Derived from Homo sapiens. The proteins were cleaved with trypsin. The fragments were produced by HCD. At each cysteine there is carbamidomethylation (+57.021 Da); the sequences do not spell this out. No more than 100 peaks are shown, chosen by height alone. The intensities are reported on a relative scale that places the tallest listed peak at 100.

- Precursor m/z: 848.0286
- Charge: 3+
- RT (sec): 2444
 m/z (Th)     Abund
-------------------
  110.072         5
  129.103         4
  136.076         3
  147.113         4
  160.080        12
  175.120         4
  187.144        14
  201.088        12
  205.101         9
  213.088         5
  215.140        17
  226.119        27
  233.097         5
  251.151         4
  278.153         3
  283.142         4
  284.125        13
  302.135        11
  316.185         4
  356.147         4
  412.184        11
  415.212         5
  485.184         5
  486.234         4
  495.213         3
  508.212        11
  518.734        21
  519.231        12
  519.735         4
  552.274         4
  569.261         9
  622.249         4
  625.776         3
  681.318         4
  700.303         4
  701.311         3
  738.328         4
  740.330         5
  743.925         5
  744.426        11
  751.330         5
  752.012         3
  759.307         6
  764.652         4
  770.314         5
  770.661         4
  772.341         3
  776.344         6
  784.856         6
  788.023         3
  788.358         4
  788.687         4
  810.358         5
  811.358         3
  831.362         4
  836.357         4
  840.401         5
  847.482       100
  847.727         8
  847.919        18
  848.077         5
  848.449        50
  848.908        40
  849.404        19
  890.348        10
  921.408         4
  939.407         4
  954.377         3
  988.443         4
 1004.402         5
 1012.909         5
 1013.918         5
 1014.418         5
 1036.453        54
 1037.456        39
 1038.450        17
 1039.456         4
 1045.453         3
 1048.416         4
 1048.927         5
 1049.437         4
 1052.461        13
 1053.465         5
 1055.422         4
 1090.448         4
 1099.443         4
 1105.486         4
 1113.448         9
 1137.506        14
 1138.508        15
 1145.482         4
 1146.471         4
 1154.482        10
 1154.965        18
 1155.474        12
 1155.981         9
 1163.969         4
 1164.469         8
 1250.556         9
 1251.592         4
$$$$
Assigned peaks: 110.072 immonium H, 129.103 y1-18, 147.113 y1, 205.101 a2, 233.097 b2, 278.153 y2, 283.142 internal PQG, 284.125 internal AET-18, 302.135 internal AET, 356.147 internal PEE, 412.184 internal PQGE, 415.212 y3, 518.734 y8^2+, 552.274 y4, 569.261 y9^2+, 622.249 internal PEEEH, 681.318 y5, 759.307 internal PEEEHH, 776.344 y13^2+, 810.358 y6, 811.358 y6 M+1, 921.408 y7-18, 939.407 y7, 1036.453 y8, 1037.456 y8 M+1, 1055.422 b19-17^2+, 1137.506 y9, 1138.508 y9 M+1
Best hit: MTPQGECSVAETLTPEEEHHMK selected as M+1 (tentative) or MTPQ[Deamidated]GECSVAETLTPEEEHHMK (tentative)
Source protein: Rho guanine nucleotide exchange factor 38 (ARHGEF38, Q9NXL2) | Protein positions: 68-89 | Species: Homo sapiens | Measured neutral mass: 2541.064 Da (M+1 peak)